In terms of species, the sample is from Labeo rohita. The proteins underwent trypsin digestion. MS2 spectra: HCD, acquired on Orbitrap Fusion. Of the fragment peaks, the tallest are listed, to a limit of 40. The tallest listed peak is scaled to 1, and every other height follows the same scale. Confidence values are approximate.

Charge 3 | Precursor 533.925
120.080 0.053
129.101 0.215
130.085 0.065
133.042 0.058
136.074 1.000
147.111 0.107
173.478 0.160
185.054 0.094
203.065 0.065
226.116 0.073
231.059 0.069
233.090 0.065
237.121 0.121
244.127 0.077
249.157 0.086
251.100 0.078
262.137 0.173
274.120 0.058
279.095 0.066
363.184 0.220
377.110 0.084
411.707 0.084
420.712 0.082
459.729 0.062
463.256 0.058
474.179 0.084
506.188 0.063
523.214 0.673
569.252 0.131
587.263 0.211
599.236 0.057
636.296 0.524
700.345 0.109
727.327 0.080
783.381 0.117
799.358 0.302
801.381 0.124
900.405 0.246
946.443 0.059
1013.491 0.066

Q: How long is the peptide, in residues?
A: The peptide is 13 residues long.

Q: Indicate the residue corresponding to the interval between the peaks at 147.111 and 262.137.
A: The observed gap, 115.026, agrees with the residue mass of aspartate (D), 115.027.

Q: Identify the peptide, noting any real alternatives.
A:
1. DDDKLLTYLC(cam)TDK - high, 99%

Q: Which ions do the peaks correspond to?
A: y1-H2O (129.101), y1-NH3 (130.085), imm C(cam) (133.042), imm Y (136.074), y1 (147.111), a2 (203.065), b2 (231.059), y2-H2O (244.127), y2 (262.137), int LC(cam) (274.120), y3 (363.184), int C(cam)TD (377.110), b4 (474.179), y4-NH3 (506.188), y4 (523.214), b5-H2O (569.252), b5 (587.263), y5 (636.296), b6 (700.345), b12^2+ (727.327), b7-H2O (783.381), y6 (799.358), y7 (900.405), b8-H2O (946.443), y8 (1013.491)

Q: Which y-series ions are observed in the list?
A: y1, y2, y3, y4, y5, y6, y7 and y8.

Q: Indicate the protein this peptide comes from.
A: Phosphorylase b kinase regulatory subunit (ROHU_015029, A0A498NR97), residues 713 to 725.